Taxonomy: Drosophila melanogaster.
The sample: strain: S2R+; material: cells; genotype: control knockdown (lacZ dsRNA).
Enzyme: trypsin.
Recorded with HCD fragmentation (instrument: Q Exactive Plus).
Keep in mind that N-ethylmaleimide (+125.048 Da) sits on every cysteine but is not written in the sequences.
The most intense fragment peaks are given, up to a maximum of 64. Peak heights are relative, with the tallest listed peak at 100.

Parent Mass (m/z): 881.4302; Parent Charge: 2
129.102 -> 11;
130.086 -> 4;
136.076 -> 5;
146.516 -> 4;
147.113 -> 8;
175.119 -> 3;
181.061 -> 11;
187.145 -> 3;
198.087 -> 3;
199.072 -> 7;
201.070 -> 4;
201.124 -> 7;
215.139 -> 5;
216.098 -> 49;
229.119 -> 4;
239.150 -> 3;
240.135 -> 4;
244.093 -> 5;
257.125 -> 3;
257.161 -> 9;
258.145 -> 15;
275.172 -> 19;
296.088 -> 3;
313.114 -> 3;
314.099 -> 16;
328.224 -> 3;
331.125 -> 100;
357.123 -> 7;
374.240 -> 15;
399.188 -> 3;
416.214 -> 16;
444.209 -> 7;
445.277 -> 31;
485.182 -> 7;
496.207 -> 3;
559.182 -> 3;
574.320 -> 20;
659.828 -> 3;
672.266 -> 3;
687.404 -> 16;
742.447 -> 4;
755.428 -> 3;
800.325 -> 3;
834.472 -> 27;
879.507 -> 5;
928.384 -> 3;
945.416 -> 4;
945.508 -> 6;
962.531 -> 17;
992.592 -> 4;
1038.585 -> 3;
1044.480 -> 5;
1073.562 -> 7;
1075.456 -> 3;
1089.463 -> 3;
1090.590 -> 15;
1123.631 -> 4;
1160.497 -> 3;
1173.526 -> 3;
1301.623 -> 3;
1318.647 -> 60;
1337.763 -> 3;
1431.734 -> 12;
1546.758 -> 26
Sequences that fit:
1. SQDICQQFLEAVQK (confidence 99%)
Formula: C76H120N20O26S
Calculated monoisotopic mass: 1760.8403 Da
Error: +3.1 ppm
Explained intensity: 85%
Bonds covered: 12 of 13
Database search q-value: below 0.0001
Protein match: E3 SUMO-protein ligase RanBP2 (Nup358, A0A0B4K7J2)
Precursor neutral mass: 1760.846 Da
Order taken from the database: S1-Q2
What each peak is:
  129.102 y1-H2O
  130.086 y1-NH3
  147.113 y1
  198.087 b2-H2O
  199.072 b2-NH3
  201.124 internal-DI-CO
  216.098 b2
  229.119 internal-DI
  244.093 internal-QD
  257.125 internal-QQ
  257.161 y2-H2O
  258.145 y2-NH3
  275.172 y2
  313.114 b3-H2O
  314.099 b3-NH3
  331.125 b3
  357.123 internal-CQ
  374.240 y3
  416.214 a4
  444.209 b4
  445.277 y4
  485.182 internal-CQQ
  574.320 y5
  659.828 y10^2
  672.266 b5
  687.404 y6
  800.325 b6
  834.472 y7
  928.384 b7
  945.508 y8-NH3
  962.531 y8
  1073.562 y9-NH3
  1075.456 b8
  1090.590 y9
  1301.623 y10-NH3
  1318.647 y10
  1431.734 y11
  1546.758 y12